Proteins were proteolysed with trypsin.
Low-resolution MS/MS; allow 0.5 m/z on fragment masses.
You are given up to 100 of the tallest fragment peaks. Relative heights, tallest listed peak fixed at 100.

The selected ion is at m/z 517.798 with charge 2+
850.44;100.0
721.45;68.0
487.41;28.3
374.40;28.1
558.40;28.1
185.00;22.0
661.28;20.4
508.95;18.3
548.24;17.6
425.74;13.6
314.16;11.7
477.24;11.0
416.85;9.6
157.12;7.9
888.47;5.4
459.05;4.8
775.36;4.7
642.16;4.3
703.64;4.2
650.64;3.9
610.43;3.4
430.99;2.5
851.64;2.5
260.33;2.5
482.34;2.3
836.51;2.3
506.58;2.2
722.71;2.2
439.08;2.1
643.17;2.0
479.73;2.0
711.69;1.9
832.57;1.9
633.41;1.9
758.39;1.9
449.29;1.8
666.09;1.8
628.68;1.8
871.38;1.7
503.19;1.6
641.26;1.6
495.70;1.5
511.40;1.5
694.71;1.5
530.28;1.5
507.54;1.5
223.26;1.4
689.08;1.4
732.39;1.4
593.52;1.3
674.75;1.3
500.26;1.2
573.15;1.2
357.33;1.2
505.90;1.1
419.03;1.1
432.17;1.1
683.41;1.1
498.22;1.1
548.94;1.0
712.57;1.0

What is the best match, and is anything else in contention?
{"ALEYAINLK": "99%"}

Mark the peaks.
{"850.44": "y7", "721.45": "y6", "487.41": "y4", "374.40": "y3", "558.40": "y5", "185.00": "b2", "661.28": "b6", "508.95": "prec-H2O^2+", "548.24": "b5", "425.74": "y7^2+", "314.16": "b3", "477.24": "b4", "416.85": "y7-H2O^2+", "157.12": "a2", "888.47": "b8", "775.36": "b7", "851.64": "y7 13C", "260.33": "y2", "482.34": "y8^2+"}

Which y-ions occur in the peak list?
y2, y3, y4, y5, y6, y7 and y8.